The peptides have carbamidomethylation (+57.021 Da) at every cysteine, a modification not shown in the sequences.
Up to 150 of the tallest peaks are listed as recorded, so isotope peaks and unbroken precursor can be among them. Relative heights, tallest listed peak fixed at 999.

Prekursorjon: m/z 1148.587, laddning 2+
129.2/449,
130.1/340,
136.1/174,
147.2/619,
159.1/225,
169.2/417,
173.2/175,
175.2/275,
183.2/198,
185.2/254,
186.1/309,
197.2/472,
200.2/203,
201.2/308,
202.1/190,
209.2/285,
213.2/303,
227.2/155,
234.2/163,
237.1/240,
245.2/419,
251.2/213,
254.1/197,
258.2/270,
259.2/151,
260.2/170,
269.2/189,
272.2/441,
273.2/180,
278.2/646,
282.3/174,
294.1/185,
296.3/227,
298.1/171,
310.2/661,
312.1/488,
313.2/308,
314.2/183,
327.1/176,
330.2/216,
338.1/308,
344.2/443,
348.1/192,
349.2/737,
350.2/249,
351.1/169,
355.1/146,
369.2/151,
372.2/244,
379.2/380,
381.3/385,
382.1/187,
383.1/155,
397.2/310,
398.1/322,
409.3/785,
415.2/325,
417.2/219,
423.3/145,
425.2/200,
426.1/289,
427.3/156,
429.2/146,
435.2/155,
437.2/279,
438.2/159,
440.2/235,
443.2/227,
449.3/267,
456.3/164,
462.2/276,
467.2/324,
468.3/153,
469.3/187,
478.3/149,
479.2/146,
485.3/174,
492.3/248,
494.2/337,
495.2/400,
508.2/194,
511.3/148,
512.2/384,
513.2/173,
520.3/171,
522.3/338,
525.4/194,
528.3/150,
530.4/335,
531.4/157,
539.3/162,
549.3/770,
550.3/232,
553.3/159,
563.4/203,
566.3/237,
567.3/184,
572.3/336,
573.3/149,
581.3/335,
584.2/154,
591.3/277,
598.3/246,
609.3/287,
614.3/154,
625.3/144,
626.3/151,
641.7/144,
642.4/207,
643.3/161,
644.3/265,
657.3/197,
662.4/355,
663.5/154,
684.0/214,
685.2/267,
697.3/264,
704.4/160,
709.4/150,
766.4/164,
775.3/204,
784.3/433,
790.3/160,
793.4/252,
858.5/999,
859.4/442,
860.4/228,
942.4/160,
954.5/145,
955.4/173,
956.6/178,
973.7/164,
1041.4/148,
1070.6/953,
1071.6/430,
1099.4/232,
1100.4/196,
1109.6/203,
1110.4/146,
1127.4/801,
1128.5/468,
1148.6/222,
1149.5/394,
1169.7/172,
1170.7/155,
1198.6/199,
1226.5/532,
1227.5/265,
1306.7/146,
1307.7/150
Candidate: ANSGLSMESIHVPDPVISIAMK, almost certain
Elemental formula: C99H166N26O32S2; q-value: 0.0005; Protein match: Elongation factor G, mitochondrial (GFM1, Q96RP9); Location: 435-456; Organism: Homo sapiens; Precursor neutral mass: 2295.159 Da
What each peak is:
y1-H2O: 129.2
y1: 147.2
b2: 186.1
a3: 245.2
y2-H2O: 260.2
b3: 273.2
y2: 278.2
b4-H2O: 312.1
b4: 330.2
y3: 349.2
y3 iso1: 350.2
a5: 415.2
b5-H2O: 425.2
b5-NH3: 426.1
b5: 443.2
y4: 462.2
b6-H2O: 512.2
b6: 530.4
b6 iso1: 531.4
y5: 549.3
y5 iso1: 550.3
b7-NH3: 644.3
y6: 662.4
y6 iso1: 663.5
b8: 790.3
y8: 858.5
y8 iso1: 859.4
y9: 973.7
y10: 1070.6
y10 iso1: 1071.6
b11: 1127.4
b11 iso1: 1128.5
y11: 1169.7
y11 iso1: 1170.7
b12: 1226.5
b12 iso1: 1227.5
y12: 1306.7
y12 iso1: 1307.7

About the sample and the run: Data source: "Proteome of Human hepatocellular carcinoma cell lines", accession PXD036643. The specimen is from Homo sapiens. Proteomic profiling of nine commonly used hepatocellular carcinoma cell lines, with each cell line's digest fractionated by high-pH reversed-phase chromatography into six fractions and analysed by data-dependent LC-MS/MS. The aim is a proteome overview of the cell lines and a spectral library for DIA quantification. The runs here are the six fractions of one replicate of the HCCLM3 cell line. Experimental condition: run type: fraction series; strain: HCCLM3; material: cultured cells; health: hepatocellular carcinoma; medium: DMEM with 10% fetal bovine serum; extract: whole-cell lysate tryptic peptides, high-pH reversed-phase fractionated; fraction: 6. Digestion: trypsin. Which instrument and fragmentation? Q Exactive HF and HCD. Fragment m/z values are accurate only to about 0.5.